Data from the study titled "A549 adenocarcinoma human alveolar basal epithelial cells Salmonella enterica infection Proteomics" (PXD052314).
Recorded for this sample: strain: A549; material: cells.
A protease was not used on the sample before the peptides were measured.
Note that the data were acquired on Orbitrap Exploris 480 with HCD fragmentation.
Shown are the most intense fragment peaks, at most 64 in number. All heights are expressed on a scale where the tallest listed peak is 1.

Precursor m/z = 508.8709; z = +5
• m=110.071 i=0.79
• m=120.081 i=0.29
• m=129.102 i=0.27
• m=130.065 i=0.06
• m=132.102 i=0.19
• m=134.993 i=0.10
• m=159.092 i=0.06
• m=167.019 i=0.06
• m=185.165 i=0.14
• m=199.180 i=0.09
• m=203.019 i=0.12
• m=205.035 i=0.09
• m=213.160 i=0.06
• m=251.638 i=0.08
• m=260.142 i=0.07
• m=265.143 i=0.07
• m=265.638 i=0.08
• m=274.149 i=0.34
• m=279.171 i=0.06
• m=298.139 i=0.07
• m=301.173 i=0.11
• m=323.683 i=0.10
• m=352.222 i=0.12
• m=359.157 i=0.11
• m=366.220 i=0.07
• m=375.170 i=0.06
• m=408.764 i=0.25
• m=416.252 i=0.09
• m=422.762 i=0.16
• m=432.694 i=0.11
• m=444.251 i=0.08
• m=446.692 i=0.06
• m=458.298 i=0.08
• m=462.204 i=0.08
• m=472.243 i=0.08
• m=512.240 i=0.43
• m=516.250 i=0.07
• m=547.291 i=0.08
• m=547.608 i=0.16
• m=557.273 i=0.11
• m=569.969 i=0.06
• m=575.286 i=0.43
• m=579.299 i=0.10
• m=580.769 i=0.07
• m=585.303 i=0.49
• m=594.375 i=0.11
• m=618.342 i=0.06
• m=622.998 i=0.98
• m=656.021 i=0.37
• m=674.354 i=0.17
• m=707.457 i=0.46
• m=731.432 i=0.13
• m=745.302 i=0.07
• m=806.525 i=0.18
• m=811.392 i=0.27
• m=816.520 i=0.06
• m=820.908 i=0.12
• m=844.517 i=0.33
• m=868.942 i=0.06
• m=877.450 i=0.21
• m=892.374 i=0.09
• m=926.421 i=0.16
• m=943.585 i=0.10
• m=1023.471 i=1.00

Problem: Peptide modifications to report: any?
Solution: Negative.

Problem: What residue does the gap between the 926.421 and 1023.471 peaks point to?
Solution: The residue mass of proline (P) is 97.053, which matches the gap of 97.050.

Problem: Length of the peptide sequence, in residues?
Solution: It has 22 residues.

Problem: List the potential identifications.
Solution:
- MKDSLVLLGRVPAHPDSRCWFL: confident

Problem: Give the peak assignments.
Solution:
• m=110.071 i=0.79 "immonium H"
• m=120.081 i=0.29 "immonium F"
• m=129.102 i=0.27 "n/a"
• m=130.065 i=0.06 "n/a"
• m=132.102 i=0.19 "y(1)"
• m=134.993 i=0.10 "n/a"
• m=159.092 i=0.06 "immonium W"
• m=167.019 i=0.06 "n/a"
• m=185.165 i=0.14 "internal-LV-CO"
• m=199.180 i=0.09 "n/a"
• m=203.019 i=0.12 "n/a"
• m=205.035 i=0.09 "n/a"
• m=213.160 i=0.06 "internal-LV"
• m=251.638 i=0.08 "n/a"
• m=260.142 i=0.07 "b(2)"
• m=265.143 i=0.07 "n/a"
• m=265.638 i=0.08 "n/a"
• m=274.149 i=0.34 "n/a"
• m=279.171 i=0.06 "y(2)"
• m=298.139 i=0.07 "n/a"
• m=301.173 i=0.11 "n/a"
• m=323.683 i=0.10 "n/a"
• m=352.222 i=0.12 "n/a"
• m=359.157 i=0.11 "n/a"
• m=366.220 i=0.07 "n/a"
• m=375.170 i=0.06 "b(3)"
• m=408.764 i=0.25 "n/a"
• m=416.252 i=0.09 "n/a"
• m=422.762 i=0.16 "n/a"
• m=432.694 i=0.11 "n/a"
• m=444.251 i=0.08 "n/a"
• m=446.692 i=0.06 "n/a"
• m=458.298 i=0.08 "n/a"
• m=462.204 i=0.08 "b(4)"
• m=472.243 i=0.08 "n/a"
• m=512.240 i=0.43 "y(8)^2"
• m=516.250 i=0.07 "n/a"
• m=547.291 i=0.08 "a(5)"
• m=547.608 i=0.16 "y(14)^3"
• m=557.273 i=0.11 "b(5)-H2O"
• m=569.969 i=0.06 "n/a"
• m=575.286 i=0.43 "b(5)"
• m=579.299 i=0.10 "n/a"
• m=580.769 i=0.07 "y(9)^2"
• m=585.303 i=0.49 "y(15)^3"
• m=594.375 i=0.11 "n/a"
• m=618.342 i=0.06 "n/a"
• m=622.998 i=0.98 "y(16)^3"
• m=656.021 i=0.37 "y(17)^3"
• m=674.354 i=0.17 "b(6)"
• m=707.457 i=0.46 "n/a"
• m=731.432 i=0.13 "n/a"
• m=745.302 i=0.07 "n/a"
• m=806.525 i=0.18 "n/a"
• m=811.392 i=0.27 "y(6)"
• m=816.520 i=0.06 "n/a"
• m=820.908 i=0.12 "y(14)^2"
• m=844.517 i=0.33 "n/a"
• m=868.942 i=0.06 "y(15)-NH3^2"
• m=877.450 i=0.21 "y(15)^2"
• m=892.374 i=0.09 "n/a"
• m=926.421 i=0.16 "y(7)"
• m=943.585 i=0.10 "n/a"
• m=1023.471 i=1.00 "y(8)"

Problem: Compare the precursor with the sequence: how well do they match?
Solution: m/z calculated: 508.8711. Resulting error: -0.4 ppm.

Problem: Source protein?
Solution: Probable cytosolic iron-sulfur protein assembly protein CIAO1 (CIAO1, O76071, Homo sapiens), residues 1 to 22.